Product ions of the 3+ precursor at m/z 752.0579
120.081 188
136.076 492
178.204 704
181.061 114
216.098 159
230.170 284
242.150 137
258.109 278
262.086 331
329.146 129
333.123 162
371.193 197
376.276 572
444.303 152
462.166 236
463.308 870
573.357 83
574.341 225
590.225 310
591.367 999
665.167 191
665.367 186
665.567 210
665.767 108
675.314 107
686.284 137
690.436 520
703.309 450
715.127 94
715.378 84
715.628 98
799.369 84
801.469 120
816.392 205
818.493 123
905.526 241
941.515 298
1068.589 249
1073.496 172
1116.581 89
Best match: NM(ox)AEQIIQEIYSQVQSK(tmt)
Estimated confidence: very strong, 99%
PTMs: oxidation on M2 and a TMT 6/10/11-plex tag on K17; Monoisotopic mass: 2253.1514 Da; Precursor mass error: +0.2 ppm; Explained intensity: 76%; Bonds covered: 14 of 16; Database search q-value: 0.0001; From protein: Transketolase (Tkt, P40142); Residues: 265-281; Precursor neutral mass: 2253.152 Da
Identified fragments:
136.076,imm(Y)
216.098,internal SQ
230.170,tag ion
242.150,internal QI
258.109,internal EQ
262.086,b2
329.146,internal AEQ
333.123,b3
371.193,internal EQI
376.276,y1
462.166,b4
463.308,y2
573.357,y3-H2O
574.341,y3-NH3
590.225,b5
591.367,y3
675.314,a6
686.284,b6-NH3
690.436,y4
703.309,b6
799.369,b7-NH3
801.469,y5-NH3
816.392,b7
818.493,y5
905.526,y6
1068.589,y7
1073.496,b9

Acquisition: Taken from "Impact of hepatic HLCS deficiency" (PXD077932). Organism(s): Mus musculus. Study of how liver-specific loss of the biotin ligase Hlcs, which removes all biotin-dependent carboxylation, changes the liver proteome. Livers of 24 h fasted Hlcs floxed mice injected with eGFP (control) or iCre virus were pooled in one TMT 10-plex set and fractionated into 24 fractions. Recorded for this sample: run type: fraction series; material: liver; genotype: Hlcs floxed; time: 24 h fasted; tmt mix: eGFP-injected control and iCre-injected Hlcs liver knockout; fraction: 4. Enzyme: trypsin. These are HCD spectra acquired on Orbitrap Fusion Lumos.